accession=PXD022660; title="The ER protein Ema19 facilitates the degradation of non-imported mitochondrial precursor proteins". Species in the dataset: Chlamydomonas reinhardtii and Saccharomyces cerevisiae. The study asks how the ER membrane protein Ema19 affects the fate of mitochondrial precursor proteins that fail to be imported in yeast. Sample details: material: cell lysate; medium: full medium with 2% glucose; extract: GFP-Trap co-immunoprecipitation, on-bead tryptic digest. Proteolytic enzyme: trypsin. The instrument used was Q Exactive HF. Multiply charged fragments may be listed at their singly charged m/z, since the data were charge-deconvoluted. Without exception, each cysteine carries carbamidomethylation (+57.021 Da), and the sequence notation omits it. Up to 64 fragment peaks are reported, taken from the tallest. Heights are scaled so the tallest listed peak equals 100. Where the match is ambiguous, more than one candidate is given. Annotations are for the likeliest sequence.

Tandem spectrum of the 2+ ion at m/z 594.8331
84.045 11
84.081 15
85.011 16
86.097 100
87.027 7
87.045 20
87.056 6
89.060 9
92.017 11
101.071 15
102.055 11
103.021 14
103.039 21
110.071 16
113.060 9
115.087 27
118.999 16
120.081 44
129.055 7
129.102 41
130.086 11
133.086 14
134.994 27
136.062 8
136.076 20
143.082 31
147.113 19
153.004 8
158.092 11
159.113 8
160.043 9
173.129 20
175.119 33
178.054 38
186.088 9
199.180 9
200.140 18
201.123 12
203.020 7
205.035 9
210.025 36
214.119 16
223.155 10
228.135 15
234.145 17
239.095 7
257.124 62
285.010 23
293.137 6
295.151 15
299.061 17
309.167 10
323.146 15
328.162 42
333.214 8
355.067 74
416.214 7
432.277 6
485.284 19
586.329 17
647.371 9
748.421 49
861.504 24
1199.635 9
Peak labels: 147.113: y1 +K | 234.145: y2 +S | 333.214: y3 +V | 432.277: y4 +V | 647.371: y6 +SQ | 748.421: y7 +T | 861.504: y8 +I | 143.082: b1 +(+43.01)-V | 257.124: b2 +N | 328.162: b3 +A | 129.102: y1-H2O | 130.086: y1-NH3 | 115.087: a1 | 416.214: internal TSQV | 84.045: immonium Q-NH3 | 84.081: immonium K-NH3 | 86.097: immonium L/I | 87.056: immonium N | 101.071: immonium Q
Sequence: (+43.01)-VNAITSQVVSK
Confidence: 90%
Also possible: n/a
Modifications: carbamylation on the N-terminus
Theoretical neutral mass: 1187.6510 Da
Mass error: +0.5 ppm
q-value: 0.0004
Protein: DNA-directed RNA polymerase I subunit RPA190 (RPA190, P10964)
Organism: Saccharomyces cerevisiae
Neutral mass: 1187.652 Da